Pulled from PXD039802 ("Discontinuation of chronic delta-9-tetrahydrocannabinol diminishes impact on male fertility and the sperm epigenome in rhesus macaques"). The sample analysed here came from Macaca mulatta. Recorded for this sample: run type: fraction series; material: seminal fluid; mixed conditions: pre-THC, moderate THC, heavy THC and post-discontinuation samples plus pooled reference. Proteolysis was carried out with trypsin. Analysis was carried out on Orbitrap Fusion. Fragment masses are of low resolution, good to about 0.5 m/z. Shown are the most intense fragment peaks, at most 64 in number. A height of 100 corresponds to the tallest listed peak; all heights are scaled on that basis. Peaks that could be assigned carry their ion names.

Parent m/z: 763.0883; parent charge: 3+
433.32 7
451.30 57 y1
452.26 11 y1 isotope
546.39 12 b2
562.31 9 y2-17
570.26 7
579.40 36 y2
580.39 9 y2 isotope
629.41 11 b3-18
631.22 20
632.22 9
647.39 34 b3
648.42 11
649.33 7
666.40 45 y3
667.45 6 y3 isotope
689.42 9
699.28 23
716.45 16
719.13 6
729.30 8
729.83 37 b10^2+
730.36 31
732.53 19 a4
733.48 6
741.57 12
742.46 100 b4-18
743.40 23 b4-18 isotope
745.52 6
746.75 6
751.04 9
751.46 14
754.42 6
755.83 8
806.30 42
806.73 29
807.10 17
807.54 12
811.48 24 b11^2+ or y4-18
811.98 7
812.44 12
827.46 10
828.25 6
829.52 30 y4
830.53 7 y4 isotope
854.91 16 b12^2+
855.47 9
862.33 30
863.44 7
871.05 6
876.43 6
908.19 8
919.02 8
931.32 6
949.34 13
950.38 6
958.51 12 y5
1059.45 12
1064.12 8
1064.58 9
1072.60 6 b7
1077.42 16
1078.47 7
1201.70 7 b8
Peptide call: [TMTpro]-QITIPSQEQEYSQK[TMTpro]
Confidence in the match: very high
Also possible: none
Modified residues: a TMTpro tag on the N-terminus and a TMTpro tag on K14
Chemical formula: C88[13C]14H165N21[15N]4O33
Bond coverage: 9 of 13
Neutral mass: 2286.243 Da
Order not shown by the fragments: Q1-I2, I4-Q7